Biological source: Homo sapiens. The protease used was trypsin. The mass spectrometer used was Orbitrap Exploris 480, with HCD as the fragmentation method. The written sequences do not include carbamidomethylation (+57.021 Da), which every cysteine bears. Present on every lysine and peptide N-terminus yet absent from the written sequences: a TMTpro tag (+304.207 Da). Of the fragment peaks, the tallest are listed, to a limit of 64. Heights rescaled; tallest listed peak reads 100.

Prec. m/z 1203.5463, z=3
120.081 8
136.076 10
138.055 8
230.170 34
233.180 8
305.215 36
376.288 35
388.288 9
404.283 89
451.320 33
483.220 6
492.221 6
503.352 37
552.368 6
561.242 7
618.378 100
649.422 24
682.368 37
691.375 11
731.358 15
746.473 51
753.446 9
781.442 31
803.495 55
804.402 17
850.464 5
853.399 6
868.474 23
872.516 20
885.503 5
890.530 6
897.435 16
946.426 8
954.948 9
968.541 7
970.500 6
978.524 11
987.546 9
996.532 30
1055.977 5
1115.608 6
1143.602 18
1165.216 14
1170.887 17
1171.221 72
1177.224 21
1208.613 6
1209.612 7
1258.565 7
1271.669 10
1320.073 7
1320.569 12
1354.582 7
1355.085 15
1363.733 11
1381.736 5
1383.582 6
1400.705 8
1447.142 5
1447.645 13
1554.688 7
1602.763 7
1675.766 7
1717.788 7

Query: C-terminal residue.
That is lysine (K).

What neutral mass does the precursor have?
3607.617 Da, obtained as 3 × (m/z − 1.00728).

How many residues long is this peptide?
The peptide has 26 residues.

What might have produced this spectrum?
VVDYSQFQESDDADEDYGRDS(ph)GPPTK (0.99)

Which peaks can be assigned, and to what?
imm(F) (120.081), imm(Y) (136.076), tag ion (305.215), a1 (376.288), b1 (404.283), y1 (451.320), DYGR internal (492.221), b2 (503.352), y2 (552.368), b3 (618.378), y3 (649.422), y10-98^2 (682.368), y10^2 (731.358), y4 (746.473), a4 (753.446), b4 (781.442), y5 (803.495), y12-98^2 (804.402), b5-18 (850.464), y12^2 (853.399), b5 (868.474), y6-98 (872.516), y14-98^2 (897.435), y14^2 (946.426), y15-98^2 (954.948), a6 (968.541), y6 (970.500), b6-18 (978.524), y7-98 (987.546), b6 (996.532), y17-98^2 (1055.977), a7 (1115.608), b7 (1143.602), precursor-98^3 (1170.887), b8 (1271.669), b20^2 (1320.073), b20^2 13C (1320.569), b21-98^2 (1354.582), b21-98^2 13C (1355.085), y10-98 (1363.733), b9 (1400.705), y23-98^2 (1447.142), y23-98^2 13C (1447.645), b11 (1602.763), b12 (1717.788)

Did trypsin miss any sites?
1, C-terminal to R19.

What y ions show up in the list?
y1, y2, y3, y4, y5, y6, y10, y12 and y14.

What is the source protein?
Nuclear ubiquitous casein and cyclin-dependent kinase substrate 1 (NUCKS1, Q9H1E3), residues 10 to 35.